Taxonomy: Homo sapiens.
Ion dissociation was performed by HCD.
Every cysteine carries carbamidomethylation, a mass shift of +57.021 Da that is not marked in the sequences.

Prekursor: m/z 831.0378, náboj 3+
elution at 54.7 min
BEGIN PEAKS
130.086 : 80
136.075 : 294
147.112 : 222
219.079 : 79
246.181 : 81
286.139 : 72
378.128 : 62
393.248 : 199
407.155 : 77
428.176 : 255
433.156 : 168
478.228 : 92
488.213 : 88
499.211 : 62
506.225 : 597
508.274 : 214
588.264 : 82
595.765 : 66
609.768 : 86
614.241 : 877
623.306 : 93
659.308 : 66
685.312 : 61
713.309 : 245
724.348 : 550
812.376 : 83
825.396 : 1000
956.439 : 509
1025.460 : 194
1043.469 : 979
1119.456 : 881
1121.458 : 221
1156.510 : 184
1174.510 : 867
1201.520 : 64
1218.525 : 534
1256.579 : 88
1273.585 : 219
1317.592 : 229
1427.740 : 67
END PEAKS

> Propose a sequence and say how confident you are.
1. VGYGEPSDQADVVMSMTTDDFVK	99%

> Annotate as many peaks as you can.
y1-17 130.09
imm(Y) 136.08
y1 147.11
int. MS 219.08
y2 246.18
int. ADV 286.14
int. DDF 378.13
y3 393.25
int. GYGE 407.16
int. PSDQ 428.18
int. TTDD 433.16
a5 478.23
b5-18 488.21
int. PSDQA 499.21
b5 506.23
y4 508.27
int. PSDQAD 614.24
y5 623.31
y6 724.35
y7 825.40
y8 956.44
y9-18 1025.46
y9 1043.47
b11 1119.46
y10 1174.51
b12 1218.53
y11 1273.59
b13 1317.59